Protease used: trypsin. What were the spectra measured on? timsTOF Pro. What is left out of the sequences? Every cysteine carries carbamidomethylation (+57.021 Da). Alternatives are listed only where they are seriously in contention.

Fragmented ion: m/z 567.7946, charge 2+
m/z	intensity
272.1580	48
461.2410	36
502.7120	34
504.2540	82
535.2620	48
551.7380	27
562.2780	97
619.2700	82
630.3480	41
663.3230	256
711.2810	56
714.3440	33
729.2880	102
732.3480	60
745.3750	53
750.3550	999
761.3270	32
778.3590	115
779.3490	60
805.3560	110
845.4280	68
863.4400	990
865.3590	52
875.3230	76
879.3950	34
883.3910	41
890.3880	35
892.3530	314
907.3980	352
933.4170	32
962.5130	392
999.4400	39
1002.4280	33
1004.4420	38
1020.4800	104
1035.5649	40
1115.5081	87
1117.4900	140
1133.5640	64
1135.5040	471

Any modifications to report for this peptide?
Nope.

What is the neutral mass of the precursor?
That works out to 1133.575 Da: (m/z − 1.00728) × 2.

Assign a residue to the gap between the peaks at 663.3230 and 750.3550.
Peak-to-peak difference 87.0320; matches serine (S), residue mass 87.0320.

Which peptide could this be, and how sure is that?
TAVLSTTAQDK
Certainty: 99%

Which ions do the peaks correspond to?
y5 (562.2780); y6 (663.3230); y7 (750.3550); y8 (863.4400); y9 (962.5130); b3 (272.1580); y7-H2O (732.3480); y8-H2O (845.4280)

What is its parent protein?
26S proteasome regulatory subunit RPN2 (PDIGIT_LOCUS9031, A0A9W4XLF8), residues 935 to 945.